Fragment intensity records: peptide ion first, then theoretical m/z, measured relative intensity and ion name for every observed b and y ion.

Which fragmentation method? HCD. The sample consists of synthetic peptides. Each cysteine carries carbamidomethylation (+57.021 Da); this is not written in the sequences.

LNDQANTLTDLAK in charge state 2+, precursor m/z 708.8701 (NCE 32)
-----
'147.113': 0.250 "y1"
'218.150': 0.320 "y2"
'228.134': 0.680 "b2"
'331.234': 0.310 "y3"
'343.161': 0.590 "b3"
'446.261': 0.330 "y4"
'471.220': 0.100 "b4"
'537.793': 0.020 "y10++"
'542.257': 0.110 "b5"
'547.309': 0.550 "y5"
'652.328': 0.020 "y12++"
'656.300': 0.020 "b6"
'660.393': 0.380 "y6"
'757.348': 0.030 "b7"
'761.440': 0.460 "y7"
'875.483': 0.880 "y8"
'946.520': 1.000 "y9"
'1074.579': 0.250 "y10"
'1086.506': 0.020 "b10"
'1189.606': 0.590 "y11"
'1199.590': 0.030 "b11"
'1303.649': 0.100 "y12"
-----

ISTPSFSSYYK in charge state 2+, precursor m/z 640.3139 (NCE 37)
-----
'147.113': 0.440 "y1"
'201.123': 0.290 "b2"
'310.176': 0.730 "y2"
'473.239': 0.360 "y3"
'489.732': 0.440 "y8++"
'560.271': 0.440 "y4"
'647.304': 0.710 "y5"
'794.372': 0.580 "y6"
'881.404': 0.910 "y7"
'978.457': 1.000 "y8"
'1079.504': 0.140 "y9"
'1166.536': 0.170 "y10"
-----

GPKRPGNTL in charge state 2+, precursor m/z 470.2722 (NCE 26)
-----
'132.102': 0.080 "y1"
'155.081': 0.170 "b2"
'233.150': 0.190 "y2"
'283.176': 0.080 "b3"
'347.193': 0.020 "y3"
'354.201': 0.170 "b7++"
'393.235': 0.210 "y7++"
'404.725': 1.000 "b8++"
'439.278': 0.600 "b4"
'441.761': 0.260 "y8++"
'501.267': 0.560 "y5"
'593.352': 0.040 "b6"
'657.368': 0.400 "y6"
'707.395': 0.280 "b7"
'785.463': 0.350 "y7"
'808.442': 0.080 "b8"
-----

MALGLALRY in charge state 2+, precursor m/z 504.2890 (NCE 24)
-----
'182.081': 0.080 "y1"
'203.085': 0.760 "b2"
'316.169': 0.280 "b3"
'318.197': 0.020 "y5++"
'338.182': 0.070 "y2"
'373.190': 0.170 "b4"
'403.250': 0.400 "y7++"
'413.752': 0.170 "b8++"
'438.769': 0.030 "y8++"
'451.266': 0.190 "y3"
'486.274': 0.130 "b5"
'522.303': 0.530 "y4"
'557.312': 0.070 "b6"
'635.388': 0.240 "y5"
'670.396': 0.020 "b7"
'692.409': 1.000 "y6"
'805.493': 0.830 "y7"
'826.497': 0.060 "b8"
'876.530': 0.260 "y8"
-----

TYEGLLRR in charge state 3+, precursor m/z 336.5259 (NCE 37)
-----
'166.114': 0.020 "y2++"
'175.119': 1.000 "y1"
'222.656': 0.060 "y3++"
'265.118': 0.290 "b2"
'279.198': 0.070 "y4++"
'307.708': 0.560 "y5++"
'331.220': 0.040 "y2"
'372.230': 0.480 "y6++"
'444.304': 0.060 "y3"
'453.761': 0.160 "y7++"
'614.410': 0.070 "y5"
'743.452': 0.030 "y6"
-----

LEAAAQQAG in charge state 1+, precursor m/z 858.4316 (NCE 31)
-----
'147.076': 0.260 "y2"
'243.134': 0.400 "b2"
'275.135': 0.380 "y3"
'314.171': 1.000 "b3"
'385.208': 0.560 "b4"
'403.194': 0.230 "y4"
'456.245': 0.670 "b5"
'474.231': 0.130 "y5"
'584.304': 0.490 "b6"
'712.362': 0.420 "b7"
'783.400': 0.280 "b8"
-----